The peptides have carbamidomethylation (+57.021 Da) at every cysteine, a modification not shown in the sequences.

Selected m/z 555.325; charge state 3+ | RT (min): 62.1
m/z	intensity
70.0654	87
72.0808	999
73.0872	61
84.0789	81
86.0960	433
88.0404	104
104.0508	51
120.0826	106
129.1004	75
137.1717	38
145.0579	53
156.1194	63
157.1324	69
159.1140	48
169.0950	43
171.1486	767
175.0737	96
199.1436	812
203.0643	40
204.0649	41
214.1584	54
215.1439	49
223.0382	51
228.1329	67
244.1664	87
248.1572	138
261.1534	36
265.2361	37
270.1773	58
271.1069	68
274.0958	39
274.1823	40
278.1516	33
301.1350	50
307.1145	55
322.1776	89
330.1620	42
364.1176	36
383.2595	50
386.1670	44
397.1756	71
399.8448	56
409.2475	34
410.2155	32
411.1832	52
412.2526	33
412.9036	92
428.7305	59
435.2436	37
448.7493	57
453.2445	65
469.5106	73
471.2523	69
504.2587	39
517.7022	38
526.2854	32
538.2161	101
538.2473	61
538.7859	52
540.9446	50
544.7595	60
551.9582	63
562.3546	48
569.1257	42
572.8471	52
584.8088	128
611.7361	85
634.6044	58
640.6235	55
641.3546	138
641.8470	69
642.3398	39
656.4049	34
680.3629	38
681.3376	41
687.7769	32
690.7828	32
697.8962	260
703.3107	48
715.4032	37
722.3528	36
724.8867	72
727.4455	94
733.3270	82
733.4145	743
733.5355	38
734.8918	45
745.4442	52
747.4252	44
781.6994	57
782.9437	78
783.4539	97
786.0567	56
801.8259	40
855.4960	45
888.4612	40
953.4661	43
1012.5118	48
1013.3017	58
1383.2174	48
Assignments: 248.1572 is y2 +TK | 471.2523 is y9(2+) | 1012.5118 is y10 +A | 584.8088 is y12(2+) +GV | 641.3546 is y13(2+) +I | 697.8962 is y14(2+) +L | 733.4145 is y15(2+) +A | 782.9437 is y16(2+) +V | 199.1436 is b2 +VV | 270.1773 is b3 +A | 383.2595 is b4 +L | 129.1004 is y1-H2O | 680.3629 is y6-H2O | 681.3376 is y6-NH3 | 724.8867 is y15-NH3(2+) | 171.1486 is a2 | 228.1329 is internal-GVA | 72.0808 is immonium V | 84.0789 is immonium K-NH3 | 86.0960 is immonium L/I
Plausible peptides:
1) VVALIGVATAADTLVTK with a sodium ion in place of a proton (+21.982 Da) (unlocalised): 0.90
From protein: Palmitoyl-protein thioesterase ABHD10, mitochondrial (ABHD10, Q9NUJ1)
Taxon: Homo sapiens

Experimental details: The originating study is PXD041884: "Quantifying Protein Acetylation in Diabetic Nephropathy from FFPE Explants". Biological source: Homo sapiens. Experimental condition: material: kidney explant tissue (formalin-fixed paraffin-embedded); clinical group: non-diabetic control. Protease for the digest: trypsin. Instrument = 6550 iFunnel Q-TOF LC/MS; fragmentation = CID.